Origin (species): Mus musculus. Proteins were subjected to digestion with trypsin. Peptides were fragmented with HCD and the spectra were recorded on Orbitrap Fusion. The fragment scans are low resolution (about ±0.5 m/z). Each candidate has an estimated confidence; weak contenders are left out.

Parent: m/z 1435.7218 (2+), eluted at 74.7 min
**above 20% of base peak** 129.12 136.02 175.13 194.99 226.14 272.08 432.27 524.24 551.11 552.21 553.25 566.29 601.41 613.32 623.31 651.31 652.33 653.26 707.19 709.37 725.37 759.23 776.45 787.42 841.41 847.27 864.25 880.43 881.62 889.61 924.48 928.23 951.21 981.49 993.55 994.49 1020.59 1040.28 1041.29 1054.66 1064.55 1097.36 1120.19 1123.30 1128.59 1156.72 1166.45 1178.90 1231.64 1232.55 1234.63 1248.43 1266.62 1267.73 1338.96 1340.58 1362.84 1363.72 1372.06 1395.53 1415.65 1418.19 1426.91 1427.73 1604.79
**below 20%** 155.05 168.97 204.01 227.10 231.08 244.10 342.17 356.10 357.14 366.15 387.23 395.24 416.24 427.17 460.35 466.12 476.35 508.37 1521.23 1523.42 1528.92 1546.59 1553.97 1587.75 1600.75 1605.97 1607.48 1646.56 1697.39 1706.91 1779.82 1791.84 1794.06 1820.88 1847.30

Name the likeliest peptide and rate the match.
#1 GHNGWVTQIATTPQFPDMILSASRDK (prob. 99%)

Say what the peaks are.
y7 = 776.45 | y8 +I = 889.61 | y9 +M = 1020.59 | y11 +PD = 1232.55 | y14 +PQF = 1604.79 | y24++ = 1338.96 | b2 +GH = 194.99 | b4 +NG = 366.15 | b5 +W = 552.21 | b6 +V = 651.31 | b8 +TQ = 880.43 | b9 +I = 993.55 | b10 +A = 1064.55 | b12 +TT = 1266.62 | b13 +P = 1363.72 | b25++ = 1362.84 | y1-H2O = 129.12 | y2-H2O = 244.10 | y14-NH3 = 1587.75 | a5 = 524.24 | a6 = 623.31 | parent-H2O++ = 1426.91 | b5 13C = 553.25 | b6 13C = 652.33 | b8 13C = 881.62 | b9 13C = 994.49 | b12 13C = 1267.73 | y14 13C = 1605.97

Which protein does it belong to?
Small ribosomal subunit protein RACK1 (Rack1, P68040), residues 13 to 38.

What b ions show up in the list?
b2, b4, b5, b6, b8, b9, b10, b12, b13 and b25.

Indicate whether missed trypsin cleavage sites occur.
1, namely after R24.

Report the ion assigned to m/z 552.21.
m/z 552.21 represents b5, namely the first 5 residues (GHNGW), charge 1+.